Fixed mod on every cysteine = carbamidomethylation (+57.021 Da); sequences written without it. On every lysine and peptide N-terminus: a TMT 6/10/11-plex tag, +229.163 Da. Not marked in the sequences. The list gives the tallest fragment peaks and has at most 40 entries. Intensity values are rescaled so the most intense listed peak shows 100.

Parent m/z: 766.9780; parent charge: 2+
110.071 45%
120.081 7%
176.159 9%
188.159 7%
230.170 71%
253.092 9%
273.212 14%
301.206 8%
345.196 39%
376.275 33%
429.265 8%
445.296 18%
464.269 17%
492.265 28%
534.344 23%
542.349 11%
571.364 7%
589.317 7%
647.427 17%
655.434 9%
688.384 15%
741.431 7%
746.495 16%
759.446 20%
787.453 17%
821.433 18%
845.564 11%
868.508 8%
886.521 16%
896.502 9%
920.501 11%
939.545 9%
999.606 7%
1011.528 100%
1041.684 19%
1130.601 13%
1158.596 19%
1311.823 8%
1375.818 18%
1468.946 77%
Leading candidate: DFPVVVIGTK [99%]
Modified residues: only the fixed ones
Formula: C67[13C]8H123N13[15N]2O18
Precursor error: +2.3 ppm
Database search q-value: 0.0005
Organism: Nematostella vectensis
Fragment ions: y_1 (376.28) | y_3 (534.34) | y_4 (647.43) | y_5 (746.50) | y_6 (845.56) | y_8 (1041.68) | b_1 (345.20) | b_2 (492.27) | b_3 (589.32) | b_4 (688.38) | b_5 (787.45) | b_6 (886.52) | b_7 (999.61) | b_6-H2O (868.51) | a_2 (464.27) | imm. F (120.08) | tag ion (230.17)

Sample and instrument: This one is from Nematostella vectensis. Experimental condition: material: decellularized mesoglea (extracellular matrix). Digestion enzyme: trypsin. Mass spectrometer: Q Exactive.